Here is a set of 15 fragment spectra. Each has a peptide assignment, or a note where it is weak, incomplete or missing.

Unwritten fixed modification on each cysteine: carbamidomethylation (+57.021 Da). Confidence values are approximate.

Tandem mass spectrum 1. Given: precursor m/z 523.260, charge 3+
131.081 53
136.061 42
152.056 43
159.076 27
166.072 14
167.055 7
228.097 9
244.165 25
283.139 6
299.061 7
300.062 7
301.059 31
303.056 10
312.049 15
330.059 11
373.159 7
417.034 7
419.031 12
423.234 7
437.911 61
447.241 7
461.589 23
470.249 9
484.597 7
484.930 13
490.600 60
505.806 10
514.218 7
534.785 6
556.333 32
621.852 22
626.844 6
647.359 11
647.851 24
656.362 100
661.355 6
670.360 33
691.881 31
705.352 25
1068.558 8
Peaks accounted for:
131.081,a2
159.076,b2
228.097,b3-H3PO4
244.165,y2
490.600,prec-H3PO4^3
505.806,y9^2
534.785,b10-H3PO4^2
556.333,y10^2
621.852,y11^2
656.362,y12-H3PO4^2
691.881,y13-H3PO4^2
705.352,y12^2
1068.558,b10-H3PO4
Potential peptides:
1. SAS[+79.9663]MTNLRKPSAPK, 0.99
Elemental formula: C62H111N20O23PS
Intensity explained: 48%
Backbone bonds with an ion: 5 of 13
Neutral mass: 1566.758 Da

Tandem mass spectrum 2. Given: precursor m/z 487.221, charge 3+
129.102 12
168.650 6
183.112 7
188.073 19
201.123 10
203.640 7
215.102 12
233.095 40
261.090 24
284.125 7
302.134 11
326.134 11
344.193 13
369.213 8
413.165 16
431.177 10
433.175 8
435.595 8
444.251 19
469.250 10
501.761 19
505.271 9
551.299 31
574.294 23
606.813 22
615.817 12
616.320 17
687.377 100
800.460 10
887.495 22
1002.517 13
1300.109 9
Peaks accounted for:
129.102,y1-H2O
183.112,internal SI-H2O
201.123,internal SI
215.102,internal VD
233.095,a2
261.090,b2
284.125,internal VDS-H2O
302.134,internal VDS
344.193,y6-H3PO4^2
431.177,internal EVDS
444.251,y8-H3PO4^2
501.761,y9-H3PO4^2
505.271,y4
551.299,y10-H3PO4^2
574.294,y5-H3PO4
615.817,y11-H3PO4^2
616.320,y11-H3PO4^2+i
687.377,y6-H3PO4
800.460,y7-H3PO4
887.495,y8-H3PO4
1002.517,y9-H3PO4
Potential peptides:
1. MEVDSILS[+79.9663]SDRK, 0.90
2. MEVDSILSS[+79.9663]DRK, 0.05
The fragments leave the site open.
Elemental formula: C56H99N16O25PS
Intensity explained: 77%
Backbone bonds with an ion: 2 of 11
Neutral mass: 1458.641 Da

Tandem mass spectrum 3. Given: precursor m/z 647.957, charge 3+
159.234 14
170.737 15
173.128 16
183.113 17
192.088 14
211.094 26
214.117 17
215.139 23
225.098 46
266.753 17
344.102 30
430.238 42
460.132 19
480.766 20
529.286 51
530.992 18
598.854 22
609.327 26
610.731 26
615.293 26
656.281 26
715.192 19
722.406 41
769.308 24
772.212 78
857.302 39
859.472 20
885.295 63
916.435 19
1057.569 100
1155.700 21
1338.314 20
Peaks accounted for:
225.098,b2
430.238,y7^2
480.766,y8^2
529.286,y9^2
609.327,y5
610.731,b10^2
615.293,prec-H3PO4^3
715.192,b5
722.406,y6
772.212,b6
857.302,a7
859.472,y7
885.295,b7
1057.569,y9
Potential peptides:
1. HSSCY[+79.9663]GIPTHLYGLEK, 0.75
2. HSS[+79.9663]CYGIPTHLYGLEK, 0.20
The fragments leave the site open.
Neutral mass: 1940.849 Da

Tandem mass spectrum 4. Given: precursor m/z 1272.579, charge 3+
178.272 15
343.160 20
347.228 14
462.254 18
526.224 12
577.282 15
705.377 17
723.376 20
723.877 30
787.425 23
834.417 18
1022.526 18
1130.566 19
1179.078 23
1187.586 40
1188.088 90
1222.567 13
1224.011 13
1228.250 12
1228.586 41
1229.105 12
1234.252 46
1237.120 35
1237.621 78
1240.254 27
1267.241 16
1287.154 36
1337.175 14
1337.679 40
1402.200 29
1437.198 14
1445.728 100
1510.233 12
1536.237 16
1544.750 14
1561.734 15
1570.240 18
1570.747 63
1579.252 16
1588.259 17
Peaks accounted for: none made
Potential peptides: not identified
Neutral mass: 3814.715 Da

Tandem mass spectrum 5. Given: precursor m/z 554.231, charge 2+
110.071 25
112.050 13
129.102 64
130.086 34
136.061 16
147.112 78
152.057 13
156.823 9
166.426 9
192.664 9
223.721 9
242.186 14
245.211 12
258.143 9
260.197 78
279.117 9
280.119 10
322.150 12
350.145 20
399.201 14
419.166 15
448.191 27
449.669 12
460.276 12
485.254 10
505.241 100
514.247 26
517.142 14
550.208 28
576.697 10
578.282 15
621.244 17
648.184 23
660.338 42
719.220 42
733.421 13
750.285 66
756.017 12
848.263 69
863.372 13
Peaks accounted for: none made
Potential peptides: not identified
Neutral mass: 1106.447 Da

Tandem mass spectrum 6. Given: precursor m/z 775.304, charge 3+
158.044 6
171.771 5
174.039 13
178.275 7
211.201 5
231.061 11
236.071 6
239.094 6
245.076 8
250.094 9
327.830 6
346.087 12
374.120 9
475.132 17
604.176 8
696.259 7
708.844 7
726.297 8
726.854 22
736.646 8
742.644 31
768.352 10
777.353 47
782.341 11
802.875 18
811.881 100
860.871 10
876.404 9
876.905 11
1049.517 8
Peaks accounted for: none made
Potential peptides: no reliable match
Neutral mass: 2322.890 Da

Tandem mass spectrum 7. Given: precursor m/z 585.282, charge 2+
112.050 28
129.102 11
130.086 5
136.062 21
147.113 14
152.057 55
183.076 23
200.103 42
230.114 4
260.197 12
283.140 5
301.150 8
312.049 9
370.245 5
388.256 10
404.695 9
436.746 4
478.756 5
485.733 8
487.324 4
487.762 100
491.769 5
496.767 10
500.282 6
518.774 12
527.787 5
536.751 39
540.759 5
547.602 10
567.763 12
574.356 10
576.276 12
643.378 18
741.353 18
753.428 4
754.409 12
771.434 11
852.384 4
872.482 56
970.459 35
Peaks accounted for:
129.102,y1-H2O
130.086,y1-NH3
147.113,y1
183.076,b2-NH3
200.103,b2
230.114,internal QT
260.197,y2
283.140,b3-H2O
301.150,b3
370.245,y3-H2O
388.256,y3
436.746,y8-H3PO4^2
485.733,y8^2
487.324,y4
540.759,y9-H2O^2
574.356,y5
576.276,prec-H2O^2
643.378,y6-H3PO4
741.353,y6
771.434,y7-H3PO4
852.384,y7-NH3
872.482,y8-H3PO4
970.459,y8
Potential peptides:
1. AQTQS[+79.9663]SVQLK, 0.90
2. AQTQSS[+79.9663]VQLK, 0.10
The fragments leave the site open.
Elemental formula: C45H81N14O20P
Intensity explained: 49%
Backbone bonds with an ion: 8 of 9
Neutral mass: 1168.549 Da

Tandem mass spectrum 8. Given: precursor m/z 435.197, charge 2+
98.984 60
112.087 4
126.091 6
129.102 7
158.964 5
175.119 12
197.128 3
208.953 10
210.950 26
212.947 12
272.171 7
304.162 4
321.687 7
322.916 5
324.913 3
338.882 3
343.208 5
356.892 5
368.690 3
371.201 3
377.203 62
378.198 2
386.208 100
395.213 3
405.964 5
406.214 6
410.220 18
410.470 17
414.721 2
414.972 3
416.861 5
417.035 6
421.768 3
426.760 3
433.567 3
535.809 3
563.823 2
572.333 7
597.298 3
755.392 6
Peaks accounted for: none made
Potential peptides: no peptide assigned
Neutral mass: 868.379 Da

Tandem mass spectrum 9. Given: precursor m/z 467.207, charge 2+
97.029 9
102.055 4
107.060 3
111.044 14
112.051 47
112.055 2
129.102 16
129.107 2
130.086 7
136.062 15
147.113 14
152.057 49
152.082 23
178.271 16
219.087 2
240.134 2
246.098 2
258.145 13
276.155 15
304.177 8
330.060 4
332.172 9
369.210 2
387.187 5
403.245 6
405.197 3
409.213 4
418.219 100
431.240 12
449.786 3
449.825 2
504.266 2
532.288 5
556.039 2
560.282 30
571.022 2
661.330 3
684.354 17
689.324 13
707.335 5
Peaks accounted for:
102.055,Imm-E
332.172,b3-H3PO4
387.187,y3-H2O
405.197,y3
418.219,prec-H3PO4^2
431.240,b4-H3PO4
504.266,y4
560.282,b5-H3PO4
661.330,b6-H3PO4
Potential peptides:
1. VYS[+79.9663]VETR, 0.98
Elemental formula: C37H61N10O16P
Intensity explained: 34%
Backbone bonds with an ion: 2 of 6
Neutral mass: 932.399 Da

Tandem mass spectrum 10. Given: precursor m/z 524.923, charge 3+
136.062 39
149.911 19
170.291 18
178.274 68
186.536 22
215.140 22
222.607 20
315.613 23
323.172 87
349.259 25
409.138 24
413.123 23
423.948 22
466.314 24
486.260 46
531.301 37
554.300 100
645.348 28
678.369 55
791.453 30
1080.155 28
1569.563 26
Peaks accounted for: none made
Potential peptides: no confident match
Neutral mass: 1571.747 Da

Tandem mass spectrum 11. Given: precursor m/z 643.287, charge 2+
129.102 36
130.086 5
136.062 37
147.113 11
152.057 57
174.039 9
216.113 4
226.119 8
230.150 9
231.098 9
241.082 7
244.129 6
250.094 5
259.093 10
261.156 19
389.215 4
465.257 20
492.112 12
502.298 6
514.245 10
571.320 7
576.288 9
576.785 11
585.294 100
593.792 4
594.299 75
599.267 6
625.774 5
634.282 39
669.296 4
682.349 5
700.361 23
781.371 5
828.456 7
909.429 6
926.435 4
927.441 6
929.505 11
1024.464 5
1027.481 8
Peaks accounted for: none made
Potential peptides: none found
Neutral mass: 1284.559 Da

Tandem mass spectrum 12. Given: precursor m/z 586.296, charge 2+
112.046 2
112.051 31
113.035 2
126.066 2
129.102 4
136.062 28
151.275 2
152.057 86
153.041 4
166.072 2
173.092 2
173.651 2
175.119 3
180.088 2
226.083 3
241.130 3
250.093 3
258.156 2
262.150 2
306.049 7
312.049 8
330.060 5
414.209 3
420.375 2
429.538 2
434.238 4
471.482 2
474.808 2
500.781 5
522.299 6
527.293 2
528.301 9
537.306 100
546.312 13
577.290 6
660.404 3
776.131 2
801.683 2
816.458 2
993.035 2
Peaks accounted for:
175.119,y1
241.130,b2-NH3
258.156,b2
262.150,y2
414.209,b4-H3PO4
434.238,y4
527.293,b5-H3PO4
537.306,prec-H3PO4^2
577.290,prec-H2O^2
660.404,y6
816.458,y8-H3PO4
Potential peptides:
1. TRS[+79.9663]SILTASR, 0.90
2. TRSS[+79.9663]ILTASR, 0.10
The fragments leave the site open.
Elemental formula: C44H83N16O19P
Intensity explained: 35%
Backbone bonds with an ion: 5 of 9
Neutral mass: 1170.577 Da

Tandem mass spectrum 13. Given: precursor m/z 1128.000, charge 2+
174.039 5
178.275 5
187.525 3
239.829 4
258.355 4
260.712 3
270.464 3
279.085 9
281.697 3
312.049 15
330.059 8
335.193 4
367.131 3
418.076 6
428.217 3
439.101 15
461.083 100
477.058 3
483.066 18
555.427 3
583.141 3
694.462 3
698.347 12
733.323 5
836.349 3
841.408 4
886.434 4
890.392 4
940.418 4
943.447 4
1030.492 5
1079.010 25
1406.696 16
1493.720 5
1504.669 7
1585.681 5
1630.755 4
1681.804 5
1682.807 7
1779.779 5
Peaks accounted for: none made
Potential peptides: unassigned
Neutral mass: 2253.985 Da

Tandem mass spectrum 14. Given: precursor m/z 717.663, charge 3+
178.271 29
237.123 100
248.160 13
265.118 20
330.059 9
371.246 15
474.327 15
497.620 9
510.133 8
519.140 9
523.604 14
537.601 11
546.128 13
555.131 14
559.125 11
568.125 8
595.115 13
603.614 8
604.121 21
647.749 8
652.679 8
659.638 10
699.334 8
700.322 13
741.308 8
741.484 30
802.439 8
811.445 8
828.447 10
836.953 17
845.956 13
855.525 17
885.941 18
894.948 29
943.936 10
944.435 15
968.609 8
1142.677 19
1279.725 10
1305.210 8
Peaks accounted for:
237.123,a2
248.160,y2
265.118,b2
371.246,y7^2
474.327,y4
741.484,y7
811.445,y16-H3PO4^2
855.525,y8
894.948,y17-H3PO4^2
943.936,y17^2
944.435,y17^2+i
968.609,y9
1142.677,y11
1279.725,y12
Potential peptides:
1. TYS[+79.9663]TTS[+79.9663]AHSSINPAVLLTK, 0.30
2. TYS[+79.9663]TT[+79.9663]SAHSSINPAVLLTK, 0.30
3. TYS[+79.9663]T[+79.9663]TSAHSSINPAVLLTK, 0.20
The fragments leave the site open.
Neutral mass: 2149.967 Da

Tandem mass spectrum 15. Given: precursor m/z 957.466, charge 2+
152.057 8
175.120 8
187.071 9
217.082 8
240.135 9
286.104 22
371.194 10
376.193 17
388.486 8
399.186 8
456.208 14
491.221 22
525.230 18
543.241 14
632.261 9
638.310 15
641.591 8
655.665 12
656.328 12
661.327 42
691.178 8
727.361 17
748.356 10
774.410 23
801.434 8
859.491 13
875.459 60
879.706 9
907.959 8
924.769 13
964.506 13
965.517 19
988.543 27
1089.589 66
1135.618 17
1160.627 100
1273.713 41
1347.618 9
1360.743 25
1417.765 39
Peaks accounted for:
175.120,y1
217.082,b2
286.104,b3-H3PO4
376.193,y3
399.186,b4-H3PO4
456.208,b5-H3PO4
491.221,y4
543.241,b6-H3PO4
656.328,b7-H3PO4
661.327,y6
727.361,b8-H3PO4
774.410,y7
875.459,y8
988.543,y9
1089.589,y10
1160.627,y11
1273.713,y12
1360.743,y13
1417.765,y14
Potential peptides:
1. SES[+79.9663]LGSIATLTLGIDSNR, 0.85
2. S[+79.9663]ESLGSIATLTLGIDSNR, 0.15
The fragments leave the site open.
Elemental formula: C76H133N22O33P
Intensity explained: 71%
Backbone bonds with an ion: 13 of 17
Neutral mass: 1912.917 Da

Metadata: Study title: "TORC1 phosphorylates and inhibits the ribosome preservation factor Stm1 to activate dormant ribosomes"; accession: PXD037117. Organisms in this study: Saccharomyces cerevisiae and Homo sapiens. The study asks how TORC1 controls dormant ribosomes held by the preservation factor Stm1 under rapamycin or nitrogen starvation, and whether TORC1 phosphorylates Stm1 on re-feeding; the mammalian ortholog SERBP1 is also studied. Spectra from Orbitrap Fusion Lumos.